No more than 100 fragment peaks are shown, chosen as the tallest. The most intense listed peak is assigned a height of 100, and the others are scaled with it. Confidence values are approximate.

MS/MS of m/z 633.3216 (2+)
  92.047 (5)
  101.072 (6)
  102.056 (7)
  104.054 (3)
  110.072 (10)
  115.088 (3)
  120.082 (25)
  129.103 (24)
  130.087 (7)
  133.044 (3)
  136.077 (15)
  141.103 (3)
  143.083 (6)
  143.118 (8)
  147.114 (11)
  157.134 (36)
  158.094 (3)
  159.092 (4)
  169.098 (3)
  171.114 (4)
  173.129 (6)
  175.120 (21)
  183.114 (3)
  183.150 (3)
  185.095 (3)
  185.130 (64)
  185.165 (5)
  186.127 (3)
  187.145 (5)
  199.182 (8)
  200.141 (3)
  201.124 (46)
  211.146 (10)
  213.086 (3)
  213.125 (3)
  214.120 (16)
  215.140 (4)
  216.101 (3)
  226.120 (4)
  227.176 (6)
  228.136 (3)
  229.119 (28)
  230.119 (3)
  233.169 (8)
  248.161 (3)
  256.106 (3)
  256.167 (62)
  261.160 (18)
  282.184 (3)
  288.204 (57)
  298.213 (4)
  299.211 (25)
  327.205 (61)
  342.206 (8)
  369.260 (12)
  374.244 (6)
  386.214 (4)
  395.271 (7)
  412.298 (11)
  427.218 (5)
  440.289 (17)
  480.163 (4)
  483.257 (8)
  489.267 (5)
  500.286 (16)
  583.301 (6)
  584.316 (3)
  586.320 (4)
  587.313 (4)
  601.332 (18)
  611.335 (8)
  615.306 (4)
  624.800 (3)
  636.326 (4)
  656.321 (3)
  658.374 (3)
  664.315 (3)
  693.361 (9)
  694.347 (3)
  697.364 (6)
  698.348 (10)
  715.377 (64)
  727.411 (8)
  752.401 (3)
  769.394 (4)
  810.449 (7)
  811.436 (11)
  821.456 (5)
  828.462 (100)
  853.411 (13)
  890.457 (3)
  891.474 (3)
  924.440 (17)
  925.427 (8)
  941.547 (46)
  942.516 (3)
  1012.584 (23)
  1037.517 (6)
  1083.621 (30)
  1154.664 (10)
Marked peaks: 201.124 a2 | 229.119 b2 | 120.082 F immonium | 129.103 y1-H2O | 261.160 y2 | 924.440 y8 | 147.114 y1 | 693.361 y6 | 342.206 b3 | 130.087 y1-NH3 | 374.244 y3 | 1037.517 y9 | 489.267 y4 | 636.326 y5 | 133.044 C(cam) immonium | 624.800 parent-NH3++
Interpretation: DIIAC[+57.0215]GFDINK, 0.99
Chemical formula: C55H88N14O18S
Theoretical neutral mass: 1264.6122 Da
Intensity explained: 18%
Backbone bonds with an ion: 8 of 10
From protein: Tryptophan--tRNA ligase, cytoplasmic (WARS1, P23381)
Position in protein: 221-231
Observed mass: 1264.629 Da
Residues the ladder does not order: D1-I2, A4-C5

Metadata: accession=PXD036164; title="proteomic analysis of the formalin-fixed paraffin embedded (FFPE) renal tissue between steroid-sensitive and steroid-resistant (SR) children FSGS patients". The sample was obtained from Homo sapiens. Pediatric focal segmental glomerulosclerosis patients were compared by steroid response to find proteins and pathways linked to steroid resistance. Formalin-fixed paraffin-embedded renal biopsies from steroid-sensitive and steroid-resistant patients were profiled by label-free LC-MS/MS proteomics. Conditions of this sample: material: kidney biopsy, formalin-fixed paraffin-embedded; clinical group: focal segmental glomerulosclerosis (children). The peptides result from digestion with trypsin. Setup: Q Exactive HF, HCD.